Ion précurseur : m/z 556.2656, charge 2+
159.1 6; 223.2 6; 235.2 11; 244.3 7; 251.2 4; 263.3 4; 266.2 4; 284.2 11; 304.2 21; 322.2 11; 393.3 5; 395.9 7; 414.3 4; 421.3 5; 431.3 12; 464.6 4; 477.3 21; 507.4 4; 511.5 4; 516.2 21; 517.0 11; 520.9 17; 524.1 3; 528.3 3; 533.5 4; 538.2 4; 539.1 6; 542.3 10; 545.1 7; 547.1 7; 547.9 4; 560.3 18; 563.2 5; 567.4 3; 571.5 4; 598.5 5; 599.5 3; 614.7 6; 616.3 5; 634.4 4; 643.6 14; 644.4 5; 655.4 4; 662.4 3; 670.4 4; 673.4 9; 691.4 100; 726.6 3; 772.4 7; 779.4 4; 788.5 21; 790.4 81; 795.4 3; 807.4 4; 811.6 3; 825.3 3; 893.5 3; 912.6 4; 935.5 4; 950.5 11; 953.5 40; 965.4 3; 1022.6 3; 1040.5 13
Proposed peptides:
1. ASYVMEFHK - firm
Modifications: none
Monoisotopic mass: 1110.5168 Da
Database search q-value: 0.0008
Fragment ions: b_2 (159.1); y_2-H2O (266.2); y_2 (284.2); b_3-H2O (304.2); b_3 (322.2); y_6^2 (395.9); y_3-NH3 (414.3); b_4 (421.3); y_3 (431.3); y_7^2 (477.3); y_8^2 (520.9); y_4-H2O (542.3); y_4 (560.3); y_5-H2O (673.4); y_5 (691.4); y_6-H2O (772.4); y_6 (790.4); y_7-H2O (935.5); y_7 (953.5); b_8 (965.4); y_8-H2O (1022.6); y_8 (1040.5)

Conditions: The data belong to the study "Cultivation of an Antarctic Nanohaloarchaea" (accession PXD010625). Sample details: run type: fraction series; organism: Candidatus Nanohaloarchaeum antarcticus with Halorubrum lacusprofundi (enrichment co-culture); material: cells (whole cell protein extract); extract: SDS-PAGE gel slice, in-gel trypsin digest; fraction: gel slice 95-175 kDa. Protease: trypsin. Spectra were acquired on Orbitrap Fusion Lumos. Fragments were measured at unit resolution, so match them within 0.5 m/z.